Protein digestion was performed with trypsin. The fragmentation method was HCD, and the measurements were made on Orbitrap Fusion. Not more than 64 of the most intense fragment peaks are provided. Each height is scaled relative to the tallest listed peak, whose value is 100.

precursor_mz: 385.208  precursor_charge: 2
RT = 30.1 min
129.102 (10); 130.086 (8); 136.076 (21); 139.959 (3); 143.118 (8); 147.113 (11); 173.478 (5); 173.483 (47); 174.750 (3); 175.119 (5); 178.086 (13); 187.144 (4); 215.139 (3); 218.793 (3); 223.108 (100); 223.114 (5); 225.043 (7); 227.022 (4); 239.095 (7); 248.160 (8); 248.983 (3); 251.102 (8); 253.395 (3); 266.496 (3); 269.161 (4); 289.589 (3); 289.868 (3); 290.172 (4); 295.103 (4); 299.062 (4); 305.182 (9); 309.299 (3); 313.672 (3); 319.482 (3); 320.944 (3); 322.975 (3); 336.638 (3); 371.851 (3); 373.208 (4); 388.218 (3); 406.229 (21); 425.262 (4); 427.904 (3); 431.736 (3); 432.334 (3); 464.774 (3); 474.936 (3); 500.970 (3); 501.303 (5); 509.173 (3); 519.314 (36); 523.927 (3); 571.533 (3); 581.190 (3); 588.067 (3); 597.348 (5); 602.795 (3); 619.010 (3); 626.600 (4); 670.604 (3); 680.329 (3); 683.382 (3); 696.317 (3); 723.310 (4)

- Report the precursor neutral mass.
  Computed: 768.401 Da. Method: (m/z − 1.00728) × 2.

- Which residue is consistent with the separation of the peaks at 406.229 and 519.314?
  Between the peaks lies a gap of 113.085, matching leucine or isoleucine (L/I), for which the residue mass is 113.084.

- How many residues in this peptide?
  7 residues.

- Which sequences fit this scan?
  SYLTGTK
How sure: 99%

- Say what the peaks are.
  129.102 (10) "y1-H2O"; 130.086 (8) "y1-NH3"; 136.076 (21) "immonium Y"; 139.959 (3) "none"; 143.118 (8) "none"; 147.113 (11) "y1"; 173.478 (5) "none"; 173.483 (47) "none"; 174.750 (3) "none"; 175.119 (5) "none"; 178.086 (13) "none"; 187.144 (4) "int(LT-CO)"; 215.139 (3) "int(LT)"; 218.793 (3) "none"; 223.108 (100) "a2"; 223.114 (5) "none"; 225.043 (7) "none"; 227.022 (4) "none"; 239.095 (7) "none"; 248.160 (8) "y2"; 248.983 (3) "none"; 251.102 (8) "b2"; 253.395 (3) "none"; 266.496 (3) "none"; 269.161 (4) "none"; 289.589 (3) "none"; 289.868 (3) "none"; 290.172 (4) "none"; 295.103 (4) "none"; 299.062 (4) "none"; 305.182 (9) "y3"; 309.299 (3) "none"; 313.672 (3) "none"; 319.482 (3) "none"; 320.944 (3) "none"; 322.975 (3) "none"; 336.638 (3) "none"; 371.851 (3) "none"; 373.208 (4) "int(LTGT)"; 388.218 (3) "y4-H2O"; 406.229 (21) "y4"; 425.262 (4) "none"; 427.904 (3) "none"; 431.736 (3) "none"; 432.334 (3) "none"; 464.774 (3) "none"; 474.936 (3) "none"; 500.970 (3) "none"; 501.303 (5) "y5-H2O"; 509.173 (3) "none"; 519.314 (36) "y5"; 523.927 (3) "none"; 571.533 (3) "none"; 581.190 (3) "none"; 588.067 (3) "none"; 597.348 (5) "none"; 602.795 (3) "none"; 619.010 (3) "none"; 626.600 (4) "none"; 670.604 (3) "none"; 680.329 (3) "none"; 683.382 (3) "none"; 696.317 (3) "none"; 723.310 (4) "none"

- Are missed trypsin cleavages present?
  No missed sites.

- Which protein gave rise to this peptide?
  Pherophorin domain-containing protein (CHLRE_17g699800v5, A0A2K3CNV6), residues 29 to 35; the same sequence is also encoded elsewhere (other genes: 1).

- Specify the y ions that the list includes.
  y1, y2, y3, y4 and y5.